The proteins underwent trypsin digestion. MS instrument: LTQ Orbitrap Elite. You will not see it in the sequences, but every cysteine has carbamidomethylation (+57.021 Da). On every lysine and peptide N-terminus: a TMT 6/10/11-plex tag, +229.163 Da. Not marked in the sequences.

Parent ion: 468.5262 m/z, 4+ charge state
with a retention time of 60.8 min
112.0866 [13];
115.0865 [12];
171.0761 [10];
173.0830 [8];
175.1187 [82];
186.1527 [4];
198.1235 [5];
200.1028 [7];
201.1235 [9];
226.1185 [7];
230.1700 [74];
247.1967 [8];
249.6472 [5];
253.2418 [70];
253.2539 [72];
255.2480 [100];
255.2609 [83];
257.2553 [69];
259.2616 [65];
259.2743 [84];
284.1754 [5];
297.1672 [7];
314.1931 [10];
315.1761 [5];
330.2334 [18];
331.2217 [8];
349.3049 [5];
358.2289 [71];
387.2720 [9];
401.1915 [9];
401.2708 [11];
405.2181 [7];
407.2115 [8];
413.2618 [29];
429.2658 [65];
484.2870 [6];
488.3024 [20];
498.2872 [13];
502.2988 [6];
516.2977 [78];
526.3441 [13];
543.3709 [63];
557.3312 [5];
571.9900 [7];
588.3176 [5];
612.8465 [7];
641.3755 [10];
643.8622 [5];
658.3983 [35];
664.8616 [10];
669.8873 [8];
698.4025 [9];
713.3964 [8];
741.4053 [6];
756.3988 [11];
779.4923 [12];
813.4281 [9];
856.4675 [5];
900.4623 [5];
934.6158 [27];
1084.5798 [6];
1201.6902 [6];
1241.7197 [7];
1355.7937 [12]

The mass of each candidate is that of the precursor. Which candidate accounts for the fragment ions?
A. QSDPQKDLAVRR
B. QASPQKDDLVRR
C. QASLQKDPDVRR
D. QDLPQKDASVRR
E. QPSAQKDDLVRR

Option B: QASPQKDDLVRR. b and y ions that find a matching peak: 3 for A, 10 for B, 6 for C, 3 for D and 7 for E.

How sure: very high
Peak labels:
- imm(R-NH3), 112.0866
- y1, 175.1187
- int PQ-CO, 198.1235
- int PQ, 226.1185
- tag ion, 230.1700
- y2-NH3, 314.1931
- a1, 330.2334
- y2, 331.2217
- b1, 358.2289
- a2, 401.2708
- y3-NH3, 413.2618
- b2, 429.2658
- int DLVR, 484.2870
- a3, 488.3024
- b3-H2O, 498.2872
- b3, 516.2977
- y4-NH3, 526.3441
- y4, 543.3709
- y7-NH3 2+, 557.3312
- int KDD, 588.3176
- y5-NH3, 641.3755
- y5, 658.3983
- b8 2+, 664.8616
- y9-NH3 2+, 669.8873
- int PQKD, 698.4025
- y10-NH3 2+, 713.3964
- b5, 741.4053
- y6-NH3, 756.3988
- int PQKDD, 813.4281
- y8-NH3, 1241.7197
- y9, 1355.7937